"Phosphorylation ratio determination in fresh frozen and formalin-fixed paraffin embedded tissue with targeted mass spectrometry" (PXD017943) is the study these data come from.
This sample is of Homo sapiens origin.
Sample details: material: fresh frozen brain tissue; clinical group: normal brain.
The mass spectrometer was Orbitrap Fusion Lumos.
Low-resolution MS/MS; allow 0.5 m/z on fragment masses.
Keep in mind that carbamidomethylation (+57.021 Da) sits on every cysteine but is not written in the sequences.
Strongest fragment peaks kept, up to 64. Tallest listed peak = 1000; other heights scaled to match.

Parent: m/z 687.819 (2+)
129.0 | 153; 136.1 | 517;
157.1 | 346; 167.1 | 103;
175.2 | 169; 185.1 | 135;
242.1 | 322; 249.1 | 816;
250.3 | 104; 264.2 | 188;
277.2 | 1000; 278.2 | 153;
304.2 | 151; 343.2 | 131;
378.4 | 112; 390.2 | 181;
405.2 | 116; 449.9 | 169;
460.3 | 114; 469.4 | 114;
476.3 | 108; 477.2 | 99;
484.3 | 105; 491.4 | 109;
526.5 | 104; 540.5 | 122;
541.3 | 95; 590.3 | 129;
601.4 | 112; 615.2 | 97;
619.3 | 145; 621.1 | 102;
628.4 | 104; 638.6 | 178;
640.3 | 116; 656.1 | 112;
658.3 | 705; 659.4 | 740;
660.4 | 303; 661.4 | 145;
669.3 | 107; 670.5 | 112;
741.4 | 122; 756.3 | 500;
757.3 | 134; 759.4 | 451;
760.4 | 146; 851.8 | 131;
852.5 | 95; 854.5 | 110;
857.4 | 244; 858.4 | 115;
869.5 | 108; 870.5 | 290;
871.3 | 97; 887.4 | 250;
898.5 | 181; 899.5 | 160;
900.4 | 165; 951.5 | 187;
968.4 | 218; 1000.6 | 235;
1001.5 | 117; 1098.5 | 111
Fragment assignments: 136.1 imm. Y, 157.1 y1-18, 175.2 y1, 249.1 a2, 277.2 b2, 304.2 y2, 390.2 b3, 460.3 y4-98, 601.4 b5-18, 619.3 b5, 658.3 y6-98, 659.4 y5, 660.4 y5 13C, 756.3 y6, 757.3 y6 13C, 759.4 y7-98, 760.4 y7-98 13C, 857.4 y7, 858.4 y7 13C, 887.4 y8-98 or b8-17, 968.4 y8-17, 1000.6 y9-98, 1001.5 y9-98 13C, 1098.5 y9
Assignment: LYLQTPTSS[Phospho]ER (prob. 70%); else LYLQTPTS[Phospho]SER (prob. 25%)
Measured neutral mass: 1373.623 Da